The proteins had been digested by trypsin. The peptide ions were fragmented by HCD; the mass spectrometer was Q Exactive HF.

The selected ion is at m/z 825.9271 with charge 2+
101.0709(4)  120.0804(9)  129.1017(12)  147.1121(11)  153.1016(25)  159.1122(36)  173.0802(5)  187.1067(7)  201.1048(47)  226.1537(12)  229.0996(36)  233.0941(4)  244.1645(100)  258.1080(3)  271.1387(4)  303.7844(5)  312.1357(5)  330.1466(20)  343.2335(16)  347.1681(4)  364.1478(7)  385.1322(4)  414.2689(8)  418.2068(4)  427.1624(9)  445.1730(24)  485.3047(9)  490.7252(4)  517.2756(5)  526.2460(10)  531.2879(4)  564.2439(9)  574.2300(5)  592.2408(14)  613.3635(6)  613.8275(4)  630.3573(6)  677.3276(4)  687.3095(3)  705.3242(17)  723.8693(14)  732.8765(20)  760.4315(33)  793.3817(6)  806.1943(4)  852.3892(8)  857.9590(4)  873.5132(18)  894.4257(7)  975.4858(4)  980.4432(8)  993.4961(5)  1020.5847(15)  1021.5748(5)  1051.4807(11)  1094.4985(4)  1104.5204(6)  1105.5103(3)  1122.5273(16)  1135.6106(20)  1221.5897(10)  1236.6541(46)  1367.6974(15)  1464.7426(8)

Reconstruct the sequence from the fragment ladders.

A neutral mass of 1649.840 Da follows from the precursor at m/z 825.9271 with charge 2+.

y ions, from the C-terminus, starting at water plus a proton (19.018):
y1 147.1121: +128.0943 = K
y2 244.1645: +97.0524 = P
y3 343.2335: +99.0690 = V
y4 414.2689: +71.0354 = A
y5 485.3047: +71.0358 = A
y6 613.3635: +128.0588 = Q
y7 760.4315: +147.0680 = F
y8 873.5132: +113.0817 = L/I
y9 1020.5847: +147.0715 = F
y10 1135.6106: +115.0259 = D
y11 1236.6541: +101.0435 = T
y12 1367.6974: +131.0433 = M
y13 1464.7426: +97.0452 = P
From: last y ion; to: whole peptide (MH+); difference: 186.10 = a gap that could be S + V

These steps get as far as {186.10}PMTDFLFQAAVPK, leaving the gaps open. Each L may be isoleucine.

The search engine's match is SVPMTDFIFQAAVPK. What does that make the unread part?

186.10 = SV (calculated 186.100)
Calculated mass 1649.849 Da; observed 1649.840 Da.

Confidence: very strong
Marked peaks: y1 (147.1121) | y2 (244.1645) | y3 (343.2335) | y4 (414.2689) | y5 (485.3047) | y6 (613.3635) | y7 (760.4315) | y8 (873.5132) | y9 (1020.5847) | y10 (1135.6106) | y11 (1236.6541) | y12 (1367.6974) | y13 (1464.7426) | y13²⁺ (732.8765) | b2 (187.1067) | y1-H2O (129.1017) | y2-H2O (226.1537) | y13-H2O²⁺ (723.8693) | a2 (159.1122) | int(PM-CO) (201.1048) | int(PM) (229.0996) | int(MT) (233.0941) | int(QAA) (271.1387) | int(PMT-H2O) (312.1357) | int(PMT) (330.1466) | int(FQA) (347.1681) | int(TDF) (364.1478) | int(FQAA) (418.2068) | int(PMTD) (445.1730) | int(PMTDF) (592.2408) | int(PMTDFI) (705.3242) | imm Q (101.0709) | imm F (120.0804)